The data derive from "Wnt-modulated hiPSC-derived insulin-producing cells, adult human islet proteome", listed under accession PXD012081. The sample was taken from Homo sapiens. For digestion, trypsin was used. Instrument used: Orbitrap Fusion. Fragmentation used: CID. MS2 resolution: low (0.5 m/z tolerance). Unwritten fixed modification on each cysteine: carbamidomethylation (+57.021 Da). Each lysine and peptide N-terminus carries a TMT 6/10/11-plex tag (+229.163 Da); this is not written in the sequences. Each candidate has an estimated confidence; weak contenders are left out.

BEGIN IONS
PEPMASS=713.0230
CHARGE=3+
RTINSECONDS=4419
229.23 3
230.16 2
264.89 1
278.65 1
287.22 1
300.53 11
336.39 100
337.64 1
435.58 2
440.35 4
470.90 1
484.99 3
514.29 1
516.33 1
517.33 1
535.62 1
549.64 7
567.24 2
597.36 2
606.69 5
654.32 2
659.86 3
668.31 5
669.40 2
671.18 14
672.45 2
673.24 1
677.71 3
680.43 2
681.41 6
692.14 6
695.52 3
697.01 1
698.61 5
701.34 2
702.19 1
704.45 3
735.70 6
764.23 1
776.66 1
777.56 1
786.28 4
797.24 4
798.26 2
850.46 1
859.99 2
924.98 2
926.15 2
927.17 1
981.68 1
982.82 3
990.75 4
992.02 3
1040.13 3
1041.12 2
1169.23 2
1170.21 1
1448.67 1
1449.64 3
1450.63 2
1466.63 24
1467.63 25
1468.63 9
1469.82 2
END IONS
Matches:
1. ARVDPTVENEETFMNR | confident
Modifications: only the fixed ones | Calculated monoisotopic mass: 2136.0473 Da | Intensity explained: 66% | Bonds covered: 9 of 15 | From protein: Mortality factor 4-like protein 1 (MORF4L1, Q9UBU8) | Observed mass: 2136.047 Da
Fragment annotation: 229.23 [b2^2] | 336.39 [b4^2] | 440.35 [b2-17] | 484.99 [b7^2] | 549.64 [b8^2] | 567.24 [y4] | 668.31 [y5] | 669.40 [y5 iso1] | 671.18 [b10^2 or b4] | 735.70 [b11^2] | 797.24 [y6] | 798.26 [y6 iso1] | 924.98 [b14^2] | 926.15 [y7] | 927.17 [y7 iso1] | 1169.23 [y9] | 1170.21 [y9 iso1] | 1449.64 [y12-17] | 1450.63 [y12-17 iso1] | 1466.63 [y12] | 1467.63 [y12 iso1]